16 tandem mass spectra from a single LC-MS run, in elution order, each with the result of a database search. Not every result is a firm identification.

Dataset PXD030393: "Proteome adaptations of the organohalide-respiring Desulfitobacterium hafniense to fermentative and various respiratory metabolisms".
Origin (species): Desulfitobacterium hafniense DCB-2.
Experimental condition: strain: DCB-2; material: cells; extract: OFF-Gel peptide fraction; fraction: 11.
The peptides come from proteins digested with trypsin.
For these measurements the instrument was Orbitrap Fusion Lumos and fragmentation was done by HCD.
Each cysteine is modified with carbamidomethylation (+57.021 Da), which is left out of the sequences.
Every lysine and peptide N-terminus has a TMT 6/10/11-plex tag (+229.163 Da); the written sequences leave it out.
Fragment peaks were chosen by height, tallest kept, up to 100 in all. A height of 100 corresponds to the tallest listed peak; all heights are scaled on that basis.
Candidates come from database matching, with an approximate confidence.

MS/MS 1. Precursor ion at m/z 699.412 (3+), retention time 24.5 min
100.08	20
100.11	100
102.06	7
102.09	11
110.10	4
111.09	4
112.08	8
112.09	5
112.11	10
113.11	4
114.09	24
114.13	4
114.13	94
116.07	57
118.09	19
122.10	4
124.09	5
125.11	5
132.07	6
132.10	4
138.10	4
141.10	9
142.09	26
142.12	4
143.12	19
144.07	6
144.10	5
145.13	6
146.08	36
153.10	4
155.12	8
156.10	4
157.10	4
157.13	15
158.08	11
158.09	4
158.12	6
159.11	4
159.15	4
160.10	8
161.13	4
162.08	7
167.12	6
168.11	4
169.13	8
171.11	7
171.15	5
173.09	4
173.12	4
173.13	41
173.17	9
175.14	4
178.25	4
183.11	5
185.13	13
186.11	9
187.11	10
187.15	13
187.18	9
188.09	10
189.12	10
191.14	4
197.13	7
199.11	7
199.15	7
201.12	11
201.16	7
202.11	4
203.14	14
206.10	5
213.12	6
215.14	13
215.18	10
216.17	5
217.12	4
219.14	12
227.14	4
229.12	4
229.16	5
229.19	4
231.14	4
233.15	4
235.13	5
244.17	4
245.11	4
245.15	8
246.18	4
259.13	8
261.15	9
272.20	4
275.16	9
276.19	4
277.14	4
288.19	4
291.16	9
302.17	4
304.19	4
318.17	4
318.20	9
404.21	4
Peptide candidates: no reliable match

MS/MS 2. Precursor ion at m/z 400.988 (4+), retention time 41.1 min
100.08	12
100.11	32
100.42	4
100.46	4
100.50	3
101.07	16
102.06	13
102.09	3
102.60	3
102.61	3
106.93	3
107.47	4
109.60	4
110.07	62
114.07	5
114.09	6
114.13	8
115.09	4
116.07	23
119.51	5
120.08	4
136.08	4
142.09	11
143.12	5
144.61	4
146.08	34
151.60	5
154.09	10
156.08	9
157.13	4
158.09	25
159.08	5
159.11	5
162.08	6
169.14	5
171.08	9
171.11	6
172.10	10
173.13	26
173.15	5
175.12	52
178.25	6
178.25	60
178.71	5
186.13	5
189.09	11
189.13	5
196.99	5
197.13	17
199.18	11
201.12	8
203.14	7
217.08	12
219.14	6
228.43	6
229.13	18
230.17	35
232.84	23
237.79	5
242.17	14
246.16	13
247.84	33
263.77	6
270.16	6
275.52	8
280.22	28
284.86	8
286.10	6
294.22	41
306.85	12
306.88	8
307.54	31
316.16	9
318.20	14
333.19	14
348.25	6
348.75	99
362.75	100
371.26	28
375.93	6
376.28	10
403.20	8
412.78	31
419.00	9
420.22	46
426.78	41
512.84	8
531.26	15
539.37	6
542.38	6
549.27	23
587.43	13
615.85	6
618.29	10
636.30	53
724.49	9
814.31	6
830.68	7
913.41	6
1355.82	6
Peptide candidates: {"KHQISESSAR": 0.99}
Fragment matches: 362.75 [b2(2+)]; 110.07 [immonium H]; 636.30 [y6]; 175.12 [y1]; 420.22 [y4]; 294.22 [b1(2+)]; 426.78 [b3(2+)]; 230.17 [cleaved tag]; 158.09 [y1-NH3]; 549.27 [y5]; 229.13 [y2-NH3]; 101.07 [immonium Q]; 531.26 [y5-H2O]; 333.19 [y3]; 242.17 [b2(3+)]; 102.06 [immonium E]; 587.43 [b1]; 246.16 [y2]; 618.29 [y6-H2O]; 316.16 [y3-NH3]; 724.49 [b2]; 403.20 [y4-NH3]; 284.86 [b3(3+)]

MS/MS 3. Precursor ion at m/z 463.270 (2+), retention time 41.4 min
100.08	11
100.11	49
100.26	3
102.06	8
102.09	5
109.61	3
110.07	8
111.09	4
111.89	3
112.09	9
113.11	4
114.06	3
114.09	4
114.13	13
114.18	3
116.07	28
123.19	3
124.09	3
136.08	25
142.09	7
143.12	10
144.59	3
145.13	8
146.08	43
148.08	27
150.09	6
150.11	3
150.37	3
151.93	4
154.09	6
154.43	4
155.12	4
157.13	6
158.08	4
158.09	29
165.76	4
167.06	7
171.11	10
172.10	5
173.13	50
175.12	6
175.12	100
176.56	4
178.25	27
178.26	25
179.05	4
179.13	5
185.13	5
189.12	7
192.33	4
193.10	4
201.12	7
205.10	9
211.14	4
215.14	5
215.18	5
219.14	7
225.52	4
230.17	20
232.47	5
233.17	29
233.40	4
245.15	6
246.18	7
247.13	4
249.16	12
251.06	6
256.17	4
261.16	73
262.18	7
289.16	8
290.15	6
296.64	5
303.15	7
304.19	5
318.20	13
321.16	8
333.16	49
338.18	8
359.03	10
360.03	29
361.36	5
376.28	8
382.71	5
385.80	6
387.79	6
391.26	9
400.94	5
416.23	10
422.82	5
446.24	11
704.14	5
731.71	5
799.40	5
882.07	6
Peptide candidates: unidentified

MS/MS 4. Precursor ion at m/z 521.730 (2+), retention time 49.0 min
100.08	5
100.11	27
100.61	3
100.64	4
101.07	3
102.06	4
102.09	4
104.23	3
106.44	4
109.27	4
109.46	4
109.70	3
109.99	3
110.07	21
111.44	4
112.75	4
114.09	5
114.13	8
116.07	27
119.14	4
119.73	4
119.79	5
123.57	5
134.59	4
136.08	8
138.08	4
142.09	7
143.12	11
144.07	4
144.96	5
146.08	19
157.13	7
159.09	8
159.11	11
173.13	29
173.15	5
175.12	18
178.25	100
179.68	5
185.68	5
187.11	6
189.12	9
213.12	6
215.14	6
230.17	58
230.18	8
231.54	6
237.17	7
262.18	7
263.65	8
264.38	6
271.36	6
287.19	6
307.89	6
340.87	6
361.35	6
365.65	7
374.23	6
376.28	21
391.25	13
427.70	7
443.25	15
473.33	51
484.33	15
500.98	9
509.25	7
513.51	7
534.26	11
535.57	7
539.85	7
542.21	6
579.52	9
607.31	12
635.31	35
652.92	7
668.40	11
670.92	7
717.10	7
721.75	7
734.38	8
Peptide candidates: not identified

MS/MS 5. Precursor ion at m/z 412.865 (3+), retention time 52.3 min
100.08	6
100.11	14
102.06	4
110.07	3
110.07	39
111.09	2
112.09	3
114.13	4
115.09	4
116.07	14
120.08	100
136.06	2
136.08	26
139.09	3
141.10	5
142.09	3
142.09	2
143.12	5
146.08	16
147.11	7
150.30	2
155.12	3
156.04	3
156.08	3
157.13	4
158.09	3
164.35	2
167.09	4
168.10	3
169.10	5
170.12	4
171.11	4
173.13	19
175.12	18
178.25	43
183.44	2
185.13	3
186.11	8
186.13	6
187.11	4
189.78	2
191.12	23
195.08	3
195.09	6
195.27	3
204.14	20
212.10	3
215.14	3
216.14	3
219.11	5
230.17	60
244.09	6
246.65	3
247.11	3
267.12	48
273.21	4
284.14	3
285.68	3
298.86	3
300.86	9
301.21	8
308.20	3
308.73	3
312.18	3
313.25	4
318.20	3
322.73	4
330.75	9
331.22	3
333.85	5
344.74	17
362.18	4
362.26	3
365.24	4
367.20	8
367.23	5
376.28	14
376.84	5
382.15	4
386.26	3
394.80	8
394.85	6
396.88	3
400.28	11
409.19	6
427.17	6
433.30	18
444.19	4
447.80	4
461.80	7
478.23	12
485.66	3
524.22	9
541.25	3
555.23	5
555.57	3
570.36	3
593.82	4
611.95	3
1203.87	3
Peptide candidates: no reliable match

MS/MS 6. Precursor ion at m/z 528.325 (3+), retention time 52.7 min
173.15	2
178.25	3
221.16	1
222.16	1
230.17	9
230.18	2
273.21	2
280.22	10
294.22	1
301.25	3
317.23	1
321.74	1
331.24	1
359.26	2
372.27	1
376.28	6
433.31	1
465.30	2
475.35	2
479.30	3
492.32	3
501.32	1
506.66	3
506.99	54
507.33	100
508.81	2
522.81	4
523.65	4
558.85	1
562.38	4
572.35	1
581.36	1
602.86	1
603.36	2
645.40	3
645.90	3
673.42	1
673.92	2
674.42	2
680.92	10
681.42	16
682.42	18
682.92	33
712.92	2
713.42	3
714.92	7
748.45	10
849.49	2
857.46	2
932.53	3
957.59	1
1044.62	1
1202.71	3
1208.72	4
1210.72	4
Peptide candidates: {"KM(+15.99)TGESVK": 0.90}
Fragment matches: 507.33 [p-CH4SO(3+) isotope]; 506.99 [p-CH4SO(3+)]; 748.45 [y5]; 230.17 [cleaved tag]; 376.28 [y1]; 562.38 [y3]; 932.53 [y7-CH4SO]; 849.49 [y6]; 475.35 [y2]; 1044.62 [b6-CH4SO]; 294.22 [b1(2+)]; 673.42 [y4-H2O]; 957.59 [b5-CH4SO]

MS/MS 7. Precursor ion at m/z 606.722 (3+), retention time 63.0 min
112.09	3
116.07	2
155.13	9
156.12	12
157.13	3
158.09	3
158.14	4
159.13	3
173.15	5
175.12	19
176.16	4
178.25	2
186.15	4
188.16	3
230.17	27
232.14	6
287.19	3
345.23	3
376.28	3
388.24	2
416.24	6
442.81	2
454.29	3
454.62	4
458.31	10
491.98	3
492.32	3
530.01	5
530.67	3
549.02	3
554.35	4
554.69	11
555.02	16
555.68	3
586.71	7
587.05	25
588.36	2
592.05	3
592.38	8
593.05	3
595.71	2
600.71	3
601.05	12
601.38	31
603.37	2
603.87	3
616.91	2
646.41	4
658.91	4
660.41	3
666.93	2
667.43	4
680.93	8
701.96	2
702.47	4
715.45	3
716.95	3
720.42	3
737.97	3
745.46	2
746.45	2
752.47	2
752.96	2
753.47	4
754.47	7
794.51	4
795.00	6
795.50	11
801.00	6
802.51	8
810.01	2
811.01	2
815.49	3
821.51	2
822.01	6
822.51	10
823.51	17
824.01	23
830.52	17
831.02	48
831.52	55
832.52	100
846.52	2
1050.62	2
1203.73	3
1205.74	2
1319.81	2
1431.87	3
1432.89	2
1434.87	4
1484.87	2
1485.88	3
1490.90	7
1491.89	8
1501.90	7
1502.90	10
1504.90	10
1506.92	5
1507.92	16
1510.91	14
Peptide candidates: {"GETKKEILGR": 0.80}
Fragment matches: 230.17 [cleaved tag]; 175.12 [y1]; 601.05 [p-NH3(3+)]; 458.31 [y4]; 680.93 [b6(2+)]; 232.14 [y2]; 416.24 [b2]; 702.47 [y8(2+) isotope]; 600.71 [p-H2O(3+)]; 287.19 [b1]; 112.09 [immonium R-NH3]; 345.23 [y3]; 158.09 [y1-NH3]; 701.96 [y8(2+)]; 388.24 [a2]

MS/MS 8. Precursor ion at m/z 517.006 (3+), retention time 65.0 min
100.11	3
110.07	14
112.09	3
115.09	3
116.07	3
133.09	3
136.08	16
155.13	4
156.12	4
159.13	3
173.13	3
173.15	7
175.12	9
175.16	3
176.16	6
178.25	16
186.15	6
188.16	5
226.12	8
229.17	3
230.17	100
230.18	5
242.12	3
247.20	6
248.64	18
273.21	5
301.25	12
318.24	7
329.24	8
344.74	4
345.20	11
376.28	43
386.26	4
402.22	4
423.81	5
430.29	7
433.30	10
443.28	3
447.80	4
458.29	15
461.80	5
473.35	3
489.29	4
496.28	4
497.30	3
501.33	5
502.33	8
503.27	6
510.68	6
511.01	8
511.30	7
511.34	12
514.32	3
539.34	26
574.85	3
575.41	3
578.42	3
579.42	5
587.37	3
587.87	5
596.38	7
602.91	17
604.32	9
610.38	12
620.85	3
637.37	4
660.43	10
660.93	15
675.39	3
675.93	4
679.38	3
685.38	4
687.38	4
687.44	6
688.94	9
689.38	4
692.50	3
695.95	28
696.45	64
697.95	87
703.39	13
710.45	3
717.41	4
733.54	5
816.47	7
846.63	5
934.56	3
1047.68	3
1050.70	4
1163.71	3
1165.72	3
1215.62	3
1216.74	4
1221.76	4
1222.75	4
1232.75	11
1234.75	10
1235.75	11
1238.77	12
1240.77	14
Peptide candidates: {"DGTTVIKK": 0.95}
Fragment matches: 230.17 [cleaved tag]; 376.28 [y1]; 602.91 [y7(2+)]; 703.39 [b5]; 345.20 [b1]; 604.32 [b4]; 816.47 [b6]; 503.27 [b3]; 423.81 [y3(2+)]; 846.63 [y3]; 733.54 [y2]; 685.38 [b5-H2O]; 402.22 [b2]; 473.35 [y4(2+)]; 587.37 [b7(2+)]; 675.39 [a5]

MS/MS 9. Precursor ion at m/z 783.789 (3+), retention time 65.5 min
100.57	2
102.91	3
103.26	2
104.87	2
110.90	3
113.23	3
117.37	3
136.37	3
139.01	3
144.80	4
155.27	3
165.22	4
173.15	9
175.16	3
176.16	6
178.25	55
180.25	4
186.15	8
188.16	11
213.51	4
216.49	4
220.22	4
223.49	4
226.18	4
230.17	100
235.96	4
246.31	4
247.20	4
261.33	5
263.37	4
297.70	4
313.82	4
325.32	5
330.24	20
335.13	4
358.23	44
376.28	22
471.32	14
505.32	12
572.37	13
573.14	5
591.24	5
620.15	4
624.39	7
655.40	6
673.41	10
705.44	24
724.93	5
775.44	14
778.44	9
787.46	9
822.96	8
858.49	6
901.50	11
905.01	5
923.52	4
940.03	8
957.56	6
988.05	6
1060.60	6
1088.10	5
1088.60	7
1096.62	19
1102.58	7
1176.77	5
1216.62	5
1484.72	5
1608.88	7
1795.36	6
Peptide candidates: {"QLTTNNSNNAKSLEK": 0.99}
Fragment matches: 230.17 [cleaved tag]; 358.23 [b1]; 705.44 [y4]; 376.28 [y1]; 330.24 [a1]; 471.32 [b2]; 572.37 [b3]; 505.32 [y2]; 901.50 [b6]; 673.41 [b4]; 787.46 [b5]; 822.96 [b11(2+)]; 940.03 [y13(2+)]; 1102.58 [b8]; 624.39 [y7(2+)]; 988.05 [y14-NH3(2+)]; 655.40 [b4-H2O]; 1216.62 [b9]; 724.93 [y9(2+)]

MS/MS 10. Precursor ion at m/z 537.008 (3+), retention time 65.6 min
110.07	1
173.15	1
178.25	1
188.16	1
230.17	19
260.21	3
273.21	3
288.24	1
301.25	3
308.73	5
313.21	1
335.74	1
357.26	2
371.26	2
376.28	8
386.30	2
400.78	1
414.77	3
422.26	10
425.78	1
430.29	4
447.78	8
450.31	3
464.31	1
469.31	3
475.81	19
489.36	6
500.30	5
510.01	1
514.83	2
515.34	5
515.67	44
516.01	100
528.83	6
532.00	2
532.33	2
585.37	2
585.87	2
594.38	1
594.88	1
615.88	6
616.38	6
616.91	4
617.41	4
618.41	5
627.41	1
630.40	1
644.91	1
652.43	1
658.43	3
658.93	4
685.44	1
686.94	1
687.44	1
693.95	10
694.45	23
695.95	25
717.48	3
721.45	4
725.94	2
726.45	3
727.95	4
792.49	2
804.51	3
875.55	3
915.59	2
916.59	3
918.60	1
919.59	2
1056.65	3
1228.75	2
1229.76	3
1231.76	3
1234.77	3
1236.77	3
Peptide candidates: {"M(+15.99)KASVEIK": 0.90}
Fragment matches: 515.67 [p-CH4SO(3+)]; 230.17 [cleaved tag]; 376.28 [y1]; 489.36 [y2]; 618.41 [y3]; 617.41 [y7(2+) isotope]; 616.91 [y7(2+)]; 804.51 [y5]; 717.48 [y4]; 875.55 [y6]; 1056.65 [b6-CH4SO]

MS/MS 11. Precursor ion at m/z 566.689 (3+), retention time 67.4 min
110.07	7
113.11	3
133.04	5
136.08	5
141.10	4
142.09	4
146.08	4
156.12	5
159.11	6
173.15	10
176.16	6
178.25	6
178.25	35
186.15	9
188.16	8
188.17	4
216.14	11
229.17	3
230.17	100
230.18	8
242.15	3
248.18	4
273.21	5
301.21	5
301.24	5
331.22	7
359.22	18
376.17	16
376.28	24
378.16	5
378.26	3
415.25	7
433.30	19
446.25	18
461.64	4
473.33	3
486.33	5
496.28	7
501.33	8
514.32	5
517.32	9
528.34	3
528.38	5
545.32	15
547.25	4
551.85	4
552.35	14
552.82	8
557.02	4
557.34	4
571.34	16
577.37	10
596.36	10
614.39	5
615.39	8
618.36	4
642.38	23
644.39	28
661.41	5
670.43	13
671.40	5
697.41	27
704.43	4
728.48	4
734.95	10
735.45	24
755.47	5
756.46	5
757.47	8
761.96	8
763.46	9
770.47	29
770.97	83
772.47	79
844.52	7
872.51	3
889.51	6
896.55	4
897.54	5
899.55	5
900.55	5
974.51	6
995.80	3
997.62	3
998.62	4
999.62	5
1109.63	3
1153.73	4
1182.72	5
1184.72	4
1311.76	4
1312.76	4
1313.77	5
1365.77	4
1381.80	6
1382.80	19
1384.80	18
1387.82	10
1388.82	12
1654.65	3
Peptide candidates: {"ESVVKTYGK": 0.98}
Fragment matches: 230.17 [cleaved tag]; 644.39 [b4]; 697.41 [y4]; 376.28 [y1]; 433.30 [y2]; 446.25 [b2]; 359.22 [b1]; 545.32 [b3]; 670.43 [y8(2+)]; 577.37 [y6(2+)]; 596.36 [y3]; 517.32 [a3]; 501.33 [b5(2+)]; 331.22 [a1]; 136.08 [immonium Y]; 661.41 [y8-H2O(2+)]; 1153.73 [y6]; 551.85 [b6(2+)]

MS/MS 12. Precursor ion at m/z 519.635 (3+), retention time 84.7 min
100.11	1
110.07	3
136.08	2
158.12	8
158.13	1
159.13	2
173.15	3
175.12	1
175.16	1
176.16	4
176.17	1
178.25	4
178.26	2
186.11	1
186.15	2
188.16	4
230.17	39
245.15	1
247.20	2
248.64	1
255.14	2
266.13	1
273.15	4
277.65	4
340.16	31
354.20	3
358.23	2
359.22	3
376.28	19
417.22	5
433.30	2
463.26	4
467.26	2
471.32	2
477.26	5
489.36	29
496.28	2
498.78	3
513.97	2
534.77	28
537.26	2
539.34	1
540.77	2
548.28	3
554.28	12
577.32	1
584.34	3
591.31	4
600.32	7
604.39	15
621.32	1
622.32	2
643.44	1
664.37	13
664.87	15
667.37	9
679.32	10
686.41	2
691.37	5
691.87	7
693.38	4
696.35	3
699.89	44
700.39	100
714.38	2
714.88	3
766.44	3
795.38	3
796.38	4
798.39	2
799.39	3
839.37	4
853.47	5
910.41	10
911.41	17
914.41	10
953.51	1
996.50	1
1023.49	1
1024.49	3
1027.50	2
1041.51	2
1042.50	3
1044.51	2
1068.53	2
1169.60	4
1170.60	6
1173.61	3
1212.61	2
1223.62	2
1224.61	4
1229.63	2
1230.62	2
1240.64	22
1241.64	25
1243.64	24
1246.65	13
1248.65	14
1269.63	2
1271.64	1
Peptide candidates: not identified

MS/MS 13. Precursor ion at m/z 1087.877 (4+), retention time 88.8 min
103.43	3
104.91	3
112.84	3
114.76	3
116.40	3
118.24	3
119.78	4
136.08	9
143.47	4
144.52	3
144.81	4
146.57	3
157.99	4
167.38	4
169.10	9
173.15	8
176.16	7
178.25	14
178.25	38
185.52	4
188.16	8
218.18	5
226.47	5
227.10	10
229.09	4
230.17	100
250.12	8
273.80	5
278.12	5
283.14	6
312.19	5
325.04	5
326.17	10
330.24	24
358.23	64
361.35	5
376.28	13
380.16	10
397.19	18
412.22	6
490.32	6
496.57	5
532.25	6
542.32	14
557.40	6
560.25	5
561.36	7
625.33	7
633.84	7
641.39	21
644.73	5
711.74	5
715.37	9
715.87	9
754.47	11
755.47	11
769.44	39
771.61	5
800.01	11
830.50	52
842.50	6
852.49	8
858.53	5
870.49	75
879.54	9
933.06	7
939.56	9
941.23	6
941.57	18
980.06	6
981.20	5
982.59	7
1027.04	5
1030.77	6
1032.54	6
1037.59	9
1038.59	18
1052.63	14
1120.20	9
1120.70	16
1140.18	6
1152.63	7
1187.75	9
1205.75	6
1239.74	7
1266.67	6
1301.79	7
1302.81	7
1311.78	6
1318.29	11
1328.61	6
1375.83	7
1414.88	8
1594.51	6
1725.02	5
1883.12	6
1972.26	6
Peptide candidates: {"QPSVQTPANNYVANPEVAKPADLALNKPTAANK": 0.99}
Fragment matches: 230.17 [cleaved tag]; 870.49 [b6]; 358.23 [b1]; 830.50 [y6]; 769.44 [b5]; 330.24 [a1]; 641.39 [b4]; 941.57 [y14(2+)]; 1038.59 [b8]; 397.19 [internal-PANN]; 1120.70 [y15(2+) isotope]; 542.32 [b3]; 376.28 [y1]; 1318.29 [y19(2+)]; 754.47 [internal-PEVAK]; 800.01 [y11(2+)]; 227.10 [internal-PE]; 326.17 [internal-PEV]; 136.08 [immonium Y]; 1187.75 [y7]; 169.10 [internal-PA]; 1120.20 [y15(2+)]; 250.12 [internal-NY-CO]; 852.49 [b6-H2O]; 1414.88 [y9]; 1302.81 [y8 isotope]; 1301.79 [y8]; 933.06 [y14-NH3(2+)]; 561.36 [y3]; 1152.63 [b9]; 283.14 [internal-PAN]; 1266.67 [b10]; 490.32 [y2]; 412.22 [internal-PSVQ]; 842.50 [a6]; 560.25 [internal-PANNY]; 278.12 [internal-NY]; 229.09 [internal-NN]

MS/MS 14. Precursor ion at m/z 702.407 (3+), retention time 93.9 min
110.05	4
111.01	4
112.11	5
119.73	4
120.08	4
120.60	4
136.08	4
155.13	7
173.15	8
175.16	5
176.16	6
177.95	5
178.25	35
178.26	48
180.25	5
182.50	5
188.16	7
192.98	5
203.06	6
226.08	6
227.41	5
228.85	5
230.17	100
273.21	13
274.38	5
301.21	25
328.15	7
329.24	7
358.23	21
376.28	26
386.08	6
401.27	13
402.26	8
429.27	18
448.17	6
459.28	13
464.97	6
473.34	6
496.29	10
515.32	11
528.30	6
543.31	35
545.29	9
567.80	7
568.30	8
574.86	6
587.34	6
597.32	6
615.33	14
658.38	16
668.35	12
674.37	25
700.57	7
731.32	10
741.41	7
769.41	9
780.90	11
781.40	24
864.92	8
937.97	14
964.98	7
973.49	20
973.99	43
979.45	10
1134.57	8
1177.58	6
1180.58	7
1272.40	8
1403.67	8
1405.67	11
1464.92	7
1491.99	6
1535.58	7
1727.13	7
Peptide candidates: unidentified

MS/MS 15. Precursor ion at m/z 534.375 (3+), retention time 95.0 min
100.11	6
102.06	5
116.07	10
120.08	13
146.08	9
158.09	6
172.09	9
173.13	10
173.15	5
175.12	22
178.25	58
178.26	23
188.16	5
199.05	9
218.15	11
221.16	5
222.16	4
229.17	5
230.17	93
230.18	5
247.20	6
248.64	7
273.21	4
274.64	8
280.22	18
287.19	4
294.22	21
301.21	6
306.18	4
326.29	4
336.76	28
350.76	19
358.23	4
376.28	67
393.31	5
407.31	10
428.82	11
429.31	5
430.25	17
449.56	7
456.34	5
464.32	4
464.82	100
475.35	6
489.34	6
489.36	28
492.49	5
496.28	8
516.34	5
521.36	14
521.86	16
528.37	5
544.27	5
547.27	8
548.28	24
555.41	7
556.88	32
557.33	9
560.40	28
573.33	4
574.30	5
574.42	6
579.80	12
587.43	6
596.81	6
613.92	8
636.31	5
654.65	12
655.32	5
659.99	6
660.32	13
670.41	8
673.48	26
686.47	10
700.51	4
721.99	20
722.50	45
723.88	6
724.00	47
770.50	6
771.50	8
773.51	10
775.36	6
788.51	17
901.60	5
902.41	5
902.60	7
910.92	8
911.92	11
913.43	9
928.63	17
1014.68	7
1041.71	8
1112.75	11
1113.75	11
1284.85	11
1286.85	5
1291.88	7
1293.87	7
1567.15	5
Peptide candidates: {"KIIDIALK": 0.95}
Fragment matches: 464.82 [b4(2+)]; 230.17 [cleaved tag]; 376.28 [y1]; 556.88 [b6(2+)]; 560.40 [y3]; 489.36 [y2]; 673.48 [y4]; 294.22 [b1(2+)]; 350.76 [b2(2+)]; 788.51 [y5]; 928.63 [b4]; 521.86 [b5(2+) isotope]; 521.36 [b5(2+)]; 1113.75 [b6 isotope]; 1112.75 [b6]; 407.31 [b3(2+)]; 1041.71 [b5]; 1014.68 [y7]; 770.50 [y5-H2O]; 587.43 [b1]; 528.37 [p-H2O(3+)]; 901.60 [y6]; 700.51 [b2]

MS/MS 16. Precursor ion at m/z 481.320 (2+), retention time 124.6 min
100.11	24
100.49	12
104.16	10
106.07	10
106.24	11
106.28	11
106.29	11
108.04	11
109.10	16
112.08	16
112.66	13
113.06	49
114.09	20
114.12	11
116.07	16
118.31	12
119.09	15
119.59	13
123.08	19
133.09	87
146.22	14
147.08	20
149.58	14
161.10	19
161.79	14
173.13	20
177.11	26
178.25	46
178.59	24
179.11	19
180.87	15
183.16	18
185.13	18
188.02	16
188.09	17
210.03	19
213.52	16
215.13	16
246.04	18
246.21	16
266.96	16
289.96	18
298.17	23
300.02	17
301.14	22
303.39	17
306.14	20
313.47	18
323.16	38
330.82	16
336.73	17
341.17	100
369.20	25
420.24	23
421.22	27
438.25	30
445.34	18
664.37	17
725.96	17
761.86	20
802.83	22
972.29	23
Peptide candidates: unknown